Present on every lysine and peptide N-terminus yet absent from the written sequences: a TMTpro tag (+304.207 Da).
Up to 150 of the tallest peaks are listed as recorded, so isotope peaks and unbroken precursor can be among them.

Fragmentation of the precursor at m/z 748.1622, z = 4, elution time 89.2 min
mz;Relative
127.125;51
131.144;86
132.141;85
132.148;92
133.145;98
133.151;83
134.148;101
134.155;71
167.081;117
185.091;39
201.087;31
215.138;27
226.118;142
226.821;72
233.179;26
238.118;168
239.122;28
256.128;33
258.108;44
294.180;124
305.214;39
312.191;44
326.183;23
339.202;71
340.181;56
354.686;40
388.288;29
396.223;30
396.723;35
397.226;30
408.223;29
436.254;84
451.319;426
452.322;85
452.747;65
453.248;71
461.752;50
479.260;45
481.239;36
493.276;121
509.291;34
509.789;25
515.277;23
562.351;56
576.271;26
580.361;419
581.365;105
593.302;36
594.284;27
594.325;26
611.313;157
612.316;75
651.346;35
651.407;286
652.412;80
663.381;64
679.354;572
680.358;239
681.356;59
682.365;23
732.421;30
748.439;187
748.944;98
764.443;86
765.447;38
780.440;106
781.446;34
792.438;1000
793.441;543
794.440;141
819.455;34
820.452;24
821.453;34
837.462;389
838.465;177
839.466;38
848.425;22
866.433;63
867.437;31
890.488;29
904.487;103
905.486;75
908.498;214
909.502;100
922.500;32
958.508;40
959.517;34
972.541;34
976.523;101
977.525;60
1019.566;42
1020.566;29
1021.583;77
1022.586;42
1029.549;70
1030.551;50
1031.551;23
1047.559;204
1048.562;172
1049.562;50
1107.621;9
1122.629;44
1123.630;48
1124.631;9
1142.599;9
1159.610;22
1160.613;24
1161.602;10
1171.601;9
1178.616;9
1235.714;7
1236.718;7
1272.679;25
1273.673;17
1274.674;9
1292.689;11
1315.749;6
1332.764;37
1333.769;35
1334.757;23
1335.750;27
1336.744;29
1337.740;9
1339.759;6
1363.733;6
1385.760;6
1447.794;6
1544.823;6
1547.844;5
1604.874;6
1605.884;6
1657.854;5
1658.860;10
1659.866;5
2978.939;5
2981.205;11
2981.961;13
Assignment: MGWLPSAPQLGTNPLTIAGEAEK
Confidence: firm
Could also be: n/a
Mods: only the fixed ones
Molecular formula: C122[13C]14H219N29[15N]4O39S
Calculated monoisotopic mass: 2988.6240 Da
Error: -1.4 ppm
Matched intensity: 79%
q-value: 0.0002
Observed mass: 2988.620 Da
Explained peaks: reporter 127.13; reporter 131.14; reporter 132.14; reporter 132.15; reporter 133.15; reporter 133.15; reporter 134.15; reporter 134.16; internal-PS-H2O 167.08; internal-PS 185.09; internal-EA 201.09; internal-LT 215.14; internal-PQ 226.12; internal-PSA-H2O 238.12; internal-PSA-H2O isotope 239.12; internal-PSA 256.13; internal-AGE 258.11; internal-PLT-H2O 294.18; whole tag 305.21; internal-PLT 312.19; internal-PQL 339.20; internal-PQLG 396.22; b1 436.25; y1 451.32; y1 isotope 452.32; internal-PSAPQ 481.24; b2 493.28; y2-H2O 562.35; y2 580.36; y2 isotope 581.37; internal-PSAPQL 594.33; internal-PQLGTN 611.31; internal-PQLGTN isotope 612.32; b3 679.35; b3 isotope 680.36; b3 2nd isotope 681.36; b3 3rd isotope 682.37; a4 764.44; a4 isotope 765.45; y4 780.44; y4 isotope 781.45; b4 792.44; b4 isotope 793.44; b4 2nd isotope 794.44; y5-H2O 819.46; y5-H2O isotope 820.45; y5 837.46; y5 isotope 838.47; y5 2nd isotope 839.47; y6-H2O 890.49; y6 908.50; y6 isotope 909.50; b6-H2O 958.51; b6-H2O isotope 959.52; b6 976.52; b6 isotope 977.53; a7 1019.57; a7 isotope 1020.57; y7 1021.58; y7 isotope 1022.59; b7-H2O 1029.55; b7-H2O isotope 1030.55; b7-H2O 2nd isotope 1031.55; b7 1047.56; b7 isotope 1048.56; b7 2nd isotope 1049.56; y8 1122.63; y8 isotope 1123.63; y8 2nd isotope 1124.63; y9 1235.71; y9 isotope 1236.72; b9 1272.68; b9 isotope 1273.67; b9 2nd isotope 1274.67; y10-NH3 1315.75; y10 1332.76; y10 isotope 1333.77; b10 1385.76; y12 1547.84; y13 1604.87; y13 isotope 1605.88; b13 1657.85; b13 isotope 1658.86; b13 2nd isotope 1659.87

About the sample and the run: Peptides were generated by digestion with trypsin. Source instrument: Orbitrap Fusion Lumos.